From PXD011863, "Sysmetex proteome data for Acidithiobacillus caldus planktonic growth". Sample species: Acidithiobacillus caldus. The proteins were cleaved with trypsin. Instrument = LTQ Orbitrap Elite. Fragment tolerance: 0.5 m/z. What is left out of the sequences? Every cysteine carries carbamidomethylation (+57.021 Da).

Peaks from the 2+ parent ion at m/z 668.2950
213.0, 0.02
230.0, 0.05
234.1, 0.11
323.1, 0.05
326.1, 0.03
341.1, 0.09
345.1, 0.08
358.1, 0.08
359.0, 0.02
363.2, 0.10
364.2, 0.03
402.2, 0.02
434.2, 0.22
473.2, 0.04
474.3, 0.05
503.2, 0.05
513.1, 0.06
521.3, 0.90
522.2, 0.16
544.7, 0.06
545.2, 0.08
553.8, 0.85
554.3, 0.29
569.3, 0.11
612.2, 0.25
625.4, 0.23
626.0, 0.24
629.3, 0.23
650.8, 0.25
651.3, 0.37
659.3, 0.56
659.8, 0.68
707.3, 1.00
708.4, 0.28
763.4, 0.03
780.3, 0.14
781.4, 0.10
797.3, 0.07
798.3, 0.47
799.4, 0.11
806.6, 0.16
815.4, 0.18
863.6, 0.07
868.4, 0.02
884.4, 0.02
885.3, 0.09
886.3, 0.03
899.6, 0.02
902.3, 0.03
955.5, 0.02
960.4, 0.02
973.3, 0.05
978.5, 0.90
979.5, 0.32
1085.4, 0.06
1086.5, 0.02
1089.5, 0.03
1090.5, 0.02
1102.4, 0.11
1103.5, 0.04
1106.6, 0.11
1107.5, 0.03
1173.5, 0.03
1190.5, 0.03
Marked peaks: 213.0 (b_2-NH3); 230.0 (b_2); 234.1 (y_2); 341.1 (b_3-NH3); 358.1 (b_3); 359.0 (b_3 isotope); 363.2 (y_3); 364.2 (y_3 isotope); 434.2 (y_4); 473.2 (b_4); 503.2 (y_5-H2O); 513.1 (b_5-NH3); 521.3 (y_5); 522.2 (y_5 isotope); 553.8 (y_10²⁺); 612.2 (b_6-NH3); 629.3 (b_6); 659.3 (prec-H2O²⁺); 707.3 (y_6); 708.4 (y_6 isotope); 797.3 (b_7-H2O); 798.3 (b_7-NH3); 799.4 (b_7-NH3 isotope); 806.6 (y_7); 815.4 (b_7); 863.6 (y_8); 884.4 (b_8-H2O); 885.3 (b_8-NH3); 886.3 (b_8-NH3 isotope); 902.3 (b_8); 955.5 (b_9-H2O); 960.4 (y_9-H2O); 973.3 (b_9); 978.5 (y_9); 979.5 (y_9 isotope); 1085.4 (b_10-NH3); 1086.5 (b_10-NH3 isotope); 1089.5 (y_10-NH3); 1090.5 (y_10-NH3 isotope); 1102.4 (b_10); 1103.5 (b_10 isotope); 1106.6 (y_10); 1107.5 (y_10 isotope)
Rank 1: DNQN(+0.98)GVWSAESK 0.99
PTMs: deamidation on N4; Chemical formula: C55H82N16O23; Calculated mass: 1334.5739 Da; Error: +1.2 ppm; Bonds covered: 9 of 11; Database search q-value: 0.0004; Precursor neutral mass: 1334.575 Da; Order not shown by the fragments: D1-N2, S11-K12